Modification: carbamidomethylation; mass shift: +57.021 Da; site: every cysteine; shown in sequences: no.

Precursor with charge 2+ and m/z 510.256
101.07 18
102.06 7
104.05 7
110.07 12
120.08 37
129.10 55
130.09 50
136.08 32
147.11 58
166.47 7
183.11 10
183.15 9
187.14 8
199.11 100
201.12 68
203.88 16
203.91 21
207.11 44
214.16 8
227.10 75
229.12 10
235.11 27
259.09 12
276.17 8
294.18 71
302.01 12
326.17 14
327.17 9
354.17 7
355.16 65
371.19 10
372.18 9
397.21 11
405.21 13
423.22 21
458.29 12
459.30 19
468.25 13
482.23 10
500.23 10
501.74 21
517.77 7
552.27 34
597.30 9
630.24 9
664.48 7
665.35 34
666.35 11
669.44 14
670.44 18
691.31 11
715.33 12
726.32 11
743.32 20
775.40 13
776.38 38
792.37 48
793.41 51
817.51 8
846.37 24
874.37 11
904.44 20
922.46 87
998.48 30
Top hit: PEQIEEFK
Match probability: 99%
Monoisotopic mass: 1018.4971 Da
Matched intensity: 63%
Cleavages seen: 7 of 7
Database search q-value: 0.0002
From protein: Myosin light chain 3 (MYL3, P08590)
Position in protein: 48-55
Organism: Homo sapiens
Measured neutral mass: 1018.497 Da
Specificity: one end was not made by the enzyme
Ions assigned:
m/z 101.07: immonium Q
m/z 102.06: immonium E
m/z 120.08: immonium F
m/z 129.10: y1-H2O
m/z 130.09: y1-NH3
m/z 147.11: y1
m/z 199.11: a2
m/z 227.10: b2
m/z 259.09: int. EE
m/z 276.17: y2-H2O
m/z 294.18: y2
m/z 327.17: a3
m/z 354.17: int. IEE-H2O
m/z 355.16: b3
m/z 371.19: int. EQI
m/z 372.18: int. IEE
m/z 397.21: y6(2+)
m/z 405.21: y3-H2O
m/z 423.22: y3
m/z 468.25: b4
m/z 500.23: int. EQIE
m/z 501.74: parent-NH3(2+)
m/z 552.27: y4
m/z 597.30: b5
m/z 665.35: y5
m/z 726.32: b6
m/z 775.40: y6-H2O
m/z 776.38: y6-NH3
m/z 793.41: y6
m/z 904.44: y7-H2O
m/z 922.46: y7

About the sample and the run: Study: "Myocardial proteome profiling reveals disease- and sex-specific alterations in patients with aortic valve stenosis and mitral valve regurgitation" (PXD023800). Species sampled: Homo sapiens. Left ventricular myocardial biopsies from patients with aortic valve stenosis, mitral valve regurgitation and healthy donor hearts were profiled by label-free proteomics to find disease- and sex-specific protein changes. Individual samples were measured on an Orbitrap Fusion, and a pooled reference peptide mix from all groups was measured on a Q Exactive HF-X. Experimental condition: run type: pooled QC; method: Q Exactive HF-X, label-free data-dependent acquisition, unfractionated. Digestion: trypsin. The method of fragmentation was HCD.